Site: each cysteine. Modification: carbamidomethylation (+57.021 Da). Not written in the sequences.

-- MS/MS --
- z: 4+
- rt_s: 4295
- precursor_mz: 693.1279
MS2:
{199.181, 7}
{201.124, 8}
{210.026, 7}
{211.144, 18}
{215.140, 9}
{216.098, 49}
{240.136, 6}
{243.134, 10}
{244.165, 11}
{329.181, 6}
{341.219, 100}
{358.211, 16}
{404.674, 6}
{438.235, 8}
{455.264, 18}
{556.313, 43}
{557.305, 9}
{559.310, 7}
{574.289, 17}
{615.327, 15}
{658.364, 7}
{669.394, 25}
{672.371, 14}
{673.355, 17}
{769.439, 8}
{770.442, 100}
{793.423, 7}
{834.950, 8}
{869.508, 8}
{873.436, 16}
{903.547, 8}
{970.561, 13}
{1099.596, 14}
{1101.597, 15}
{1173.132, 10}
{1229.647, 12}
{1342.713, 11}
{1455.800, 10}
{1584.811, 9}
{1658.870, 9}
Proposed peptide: SQPIFSEVAEKVELLETVTLTNPPK
Match confidence: 0.90
Next best: n/a
Chemical formula: C125H205N29O41 | Mass error: -0.8 ppm | Bond coverage: 10 of 24 | Protein match: Uncharacterized protein (FUG_LOCUS421355, A0A2H3HCL8) | Organism: Gibberella zeae | Neutral mass: 2768.482 Da | Residues the ladder does not order: S1-Q2, P3-L15, P24-K25
Peak identities:
m/z 770.442: y7
m/z 341.219: y3
m/z 216.098: b2
m/z 556.313: y5
m/z 669.394: y6
m/z 211.144: internal PI
m/z 455.264: y4
m/z 673.355: internal PIFSEV
m/z 574.289: internal PIFSE
m/z 358.211: internal PIF
m/z 1099.596: y10
m/z 970.561: y9
m/z 244.165: y2
m/z 243.134: internal EL
m/z 215.140: internal TL
m/z 201.124: internal TV
m/z 869.508: y8
m/z 438.235: y4-NH3
m/z 329.181: internal AEK

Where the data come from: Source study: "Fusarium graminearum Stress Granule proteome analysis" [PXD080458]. Sample organism: Fusarium graminearum. Recorded for this sample: extract: stress granule-enriched fraction. For digestion, trypsin was used. Acquisition instrument: Q Exactive.